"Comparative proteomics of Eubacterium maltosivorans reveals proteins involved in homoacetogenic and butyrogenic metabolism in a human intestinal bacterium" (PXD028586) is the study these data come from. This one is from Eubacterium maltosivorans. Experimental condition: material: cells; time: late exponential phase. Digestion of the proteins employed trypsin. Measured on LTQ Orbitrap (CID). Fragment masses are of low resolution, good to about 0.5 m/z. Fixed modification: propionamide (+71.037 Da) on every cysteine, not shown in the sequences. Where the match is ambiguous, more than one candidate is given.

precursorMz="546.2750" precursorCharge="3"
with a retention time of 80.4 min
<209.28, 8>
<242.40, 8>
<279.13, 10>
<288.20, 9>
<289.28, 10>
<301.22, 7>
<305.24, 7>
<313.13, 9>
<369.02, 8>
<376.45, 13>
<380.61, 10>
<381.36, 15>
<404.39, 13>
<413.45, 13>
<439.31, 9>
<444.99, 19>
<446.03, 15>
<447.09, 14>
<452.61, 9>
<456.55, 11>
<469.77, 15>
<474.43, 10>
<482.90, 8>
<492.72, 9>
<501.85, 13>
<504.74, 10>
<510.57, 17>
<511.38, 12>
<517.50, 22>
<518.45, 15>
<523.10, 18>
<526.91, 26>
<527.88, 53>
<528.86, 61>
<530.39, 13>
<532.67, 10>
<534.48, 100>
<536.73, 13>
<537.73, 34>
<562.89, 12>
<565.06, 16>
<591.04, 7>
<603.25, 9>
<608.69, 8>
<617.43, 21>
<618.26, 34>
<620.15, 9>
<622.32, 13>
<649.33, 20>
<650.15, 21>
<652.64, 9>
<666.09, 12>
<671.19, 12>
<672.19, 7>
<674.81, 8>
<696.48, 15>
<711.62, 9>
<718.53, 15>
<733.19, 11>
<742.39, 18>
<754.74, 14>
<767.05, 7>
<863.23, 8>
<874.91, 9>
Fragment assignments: 289.28 is y3 +GGR | 404.39 is y4 +D | 517.50 is y5 +L | 439.31 is y8^2 +MQT | 754.74 is y15^2 | 510.57 is b10^2 | 617.43 is b12^2 +TL | 674.81 is b13^2 +D | 608.69 is b12-18^2
Best hit: EGKGFGIAMQTLDGGR
Confidence in the match: 99%
Alternative assignments: none
Modified residues: none; Molecular formula: C69H113N21O23S; Monoisotopic mass: 1635.8039 Da; Error: -0.4 ppm; Bond coverage: 6 of 15; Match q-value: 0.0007; Protein: Acyl-CoA dehydrogenase (CPZ25_015210, A0A4P9CAK9); Order not fixed by the main ion series: G2-A8, M9-Q10, G14-R16